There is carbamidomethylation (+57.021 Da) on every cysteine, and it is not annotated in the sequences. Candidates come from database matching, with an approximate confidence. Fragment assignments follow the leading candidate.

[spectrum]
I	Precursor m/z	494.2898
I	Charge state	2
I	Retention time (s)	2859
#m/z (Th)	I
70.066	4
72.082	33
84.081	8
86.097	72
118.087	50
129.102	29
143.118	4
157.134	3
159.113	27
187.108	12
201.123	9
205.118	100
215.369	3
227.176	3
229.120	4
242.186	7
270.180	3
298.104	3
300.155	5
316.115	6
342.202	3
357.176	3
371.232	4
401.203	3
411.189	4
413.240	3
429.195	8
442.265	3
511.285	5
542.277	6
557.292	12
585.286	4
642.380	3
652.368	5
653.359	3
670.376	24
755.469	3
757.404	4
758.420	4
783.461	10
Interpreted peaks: y_2 = 205.118; immonium L/I = 86.097; y_1 = 118.087; immonium V = 72.082; b_6 = 670.376; y_2-H2O = 187.108; b_5 = 557.292; b_7 = 783.461; int. LS = 201.123; immonium K-NH3 = 84.081; int. EADL = 429.195; b_2 = 242.186; int. EAD = 316.115; b_6-H2O = 652.368; int. ADL = 300.155; b_3 = 371.232; int. DL = 229.120; a_7 = 755.469; b_4 = 442.265; a_6 = 642.380; int. ADLL = 413.240; int. LL = 227.176; int. EAD-H2O = 298.104; int. DLL = 342.202
Rank 1: LKEADLLSV (99%)
Modifications: none
Formula: C44H78N10O15
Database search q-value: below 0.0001
From protein: Ribosome-recycling factor (frr, Q0RDQ6)
Protein positions: 177-185
Neutral mass: 986.565 Da

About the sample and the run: Derived from Frankia alni ACN14a. Recorded for this sample: strain: ACN14a. Digestion enzyme: trypsin. Instrument of acquisition: Q Exactive.